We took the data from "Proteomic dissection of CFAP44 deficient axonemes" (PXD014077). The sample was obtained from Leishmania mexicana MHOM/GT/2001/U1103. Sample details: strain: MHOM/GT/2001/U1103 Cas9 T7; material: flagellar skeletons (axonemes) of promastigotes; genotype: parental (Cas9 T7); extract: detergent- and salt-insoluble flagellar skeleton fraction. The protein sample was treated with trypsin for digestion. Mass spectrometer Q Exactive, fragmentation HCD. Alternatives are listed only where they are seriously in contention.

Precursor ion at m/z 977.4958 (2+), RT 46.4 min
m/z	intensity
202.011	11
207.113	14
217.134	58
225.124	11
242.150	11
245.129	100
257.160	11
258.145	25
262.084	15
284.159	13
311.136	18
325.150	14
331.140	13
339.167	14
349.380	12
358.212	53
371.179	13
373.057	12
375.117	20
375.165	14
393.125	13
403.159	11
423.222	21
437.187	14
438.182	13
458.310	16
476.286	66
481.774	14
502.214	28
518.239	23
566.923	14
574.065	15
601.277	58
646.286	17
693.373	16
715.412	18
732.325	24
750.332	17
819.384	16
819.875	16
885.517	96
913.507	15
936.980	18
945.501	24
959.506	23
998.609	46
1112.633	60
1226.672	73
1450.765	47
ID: ELNM[Oxidation]SHNNLGLQEGLLR
Confidence: 90%
Other contenders: none found
Mass error: +1.7 ppm; Matched intensity: 31%; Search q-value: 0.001; Protein match: Uncharacterized protein (LMXM_11_0890, E9ANN3); Species: Leishmania mexicana; Neutral mass: 1952.977 Da
Assigned peaks:
202.011	11	unassigned
207.113	14	unassigned
217.134	58	unassigned
225.124	11	b2-H2O
242.150	11	unassigned
245.129	100	unassigned
257.160	11	unassigned
258.145	25	unassigned
262.084	15	unassigned
284.159	13	unassigned
311.136	18	unassigned
325.150	14	unassigned
331.140	13	unassigned
339.167	14	b3-H2O
349.380	12	unassigned
358.212	53	unassigned
371.179	13	unassigned
373.057	12	unassigned
375.117	20	unassigned
375.165	14	unassigned
393.125	13	unassigned
403.159	11	unassigned
423.222	21	unassigned
437.187	14	unassigned
438.182	13	unassigned
458.310	16	y4
476.286	66	unassigned
481.774	14	unassigned
502.214	28	unassigned
518.239	23	unassigned
566.923	14	unassigned
574.065	15	unassigned
601.277	58	unassigned
646.286	17	unassigned
693.373	16	unassigned
715.412	18	y6
732.325	24	unassigned
750.332	17	unassigned
819.384	16	unassigned
819.875	16	unassigned
885.517	96	y8
913.507	15	unassigned
936.980	18	unassigned
945.501	24	prec-CH4SO²⁺
959.506	23	unassigned
998.609	46	y9
1112.633	60	y10
1226.672	73	y11
1450.765	47	y13